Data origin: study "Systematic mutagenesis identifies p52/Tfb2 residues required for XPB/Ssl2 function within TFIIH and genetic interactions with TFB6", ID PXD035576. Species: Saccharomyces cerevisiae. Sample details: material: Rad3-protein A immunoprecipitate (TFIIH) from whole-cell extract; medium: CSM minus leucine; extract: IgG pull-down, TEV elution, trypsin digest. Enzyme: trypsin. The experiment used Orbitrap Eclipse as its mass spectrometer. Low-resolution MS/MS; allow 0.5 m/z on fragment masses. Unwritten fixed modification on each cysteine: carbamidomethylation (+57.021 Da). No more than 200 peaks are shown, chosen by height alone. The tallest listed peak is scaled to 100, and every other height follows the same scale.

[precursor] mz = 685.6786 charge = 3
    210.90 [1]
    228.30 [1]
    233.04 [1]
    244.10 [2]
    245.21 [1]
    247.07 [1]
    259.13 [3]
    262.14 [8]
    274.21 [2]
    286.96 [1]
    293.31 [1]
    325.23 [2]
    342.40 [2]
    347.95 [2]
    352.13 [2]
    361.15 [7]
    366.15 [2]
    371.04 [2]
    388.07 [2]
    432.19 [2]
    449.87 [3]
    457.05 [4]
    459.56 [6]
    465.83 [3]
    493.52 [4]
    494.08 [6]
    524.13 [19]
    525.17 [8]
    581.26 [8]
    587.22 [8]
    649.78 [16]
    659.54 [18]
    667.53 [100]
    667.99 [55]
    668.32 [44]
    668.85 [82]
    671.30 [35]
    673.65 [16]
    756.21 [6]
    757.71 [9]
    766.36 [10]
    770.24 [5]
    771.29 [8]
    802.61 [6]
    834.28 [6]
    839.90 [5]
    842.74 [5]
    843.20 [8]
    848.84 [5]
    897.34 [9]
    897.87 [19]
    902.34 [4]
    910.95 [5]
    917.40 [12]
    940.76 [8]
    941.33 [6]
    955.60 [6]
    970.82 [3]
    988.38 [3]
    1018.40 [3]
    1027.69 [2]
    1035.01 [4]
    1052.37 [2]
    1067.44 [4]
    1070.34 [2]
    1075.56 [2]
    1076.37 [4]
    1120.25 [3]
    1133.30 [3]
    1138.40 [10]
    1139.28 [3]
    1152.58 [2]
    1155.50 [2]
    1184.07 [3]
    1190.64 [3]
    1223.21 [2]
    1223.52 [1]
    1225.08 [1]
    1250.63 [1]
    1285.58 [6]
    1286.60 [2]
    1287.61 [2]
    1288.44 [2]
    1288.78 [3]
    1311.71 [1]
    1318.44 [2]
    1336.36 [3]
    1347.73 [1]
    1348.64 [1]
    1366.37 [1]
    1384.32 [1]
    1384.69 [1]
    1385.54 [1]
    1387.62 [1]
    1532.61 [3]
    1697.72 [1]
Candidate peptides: {"YDSPVASLFSAFVFYVSR": "very high"}
Mods: none | Formula: C99H139N21O27 | Intensity explained: 38% | Species: Saccharomyces cerevisiae | Order taken from the database: Y1-S3, P4-S7, L8-S10
Interpreted peaks: y2+ at 262.14; y3+ at 361.15; b3+ at 366.15; y4+ at 524.13; y4+ isotope at 525.17; y11-H2O++ at 659.54; y11++ at 668.85; y5+ at 671.30; b14-H2O++ or b14-NH3++ at 757.71; b14++ at 766.36; y6+ at 770.24; b16++ at 897.87; y7+ at 917.40; b17++ at 940.76; y8+ at 988.38; b10+ at 1067.44; b11+ at 1138.40; b11+ isotope at 1139.28; b12+ at 1285.58; b12+ isotope at 1286.60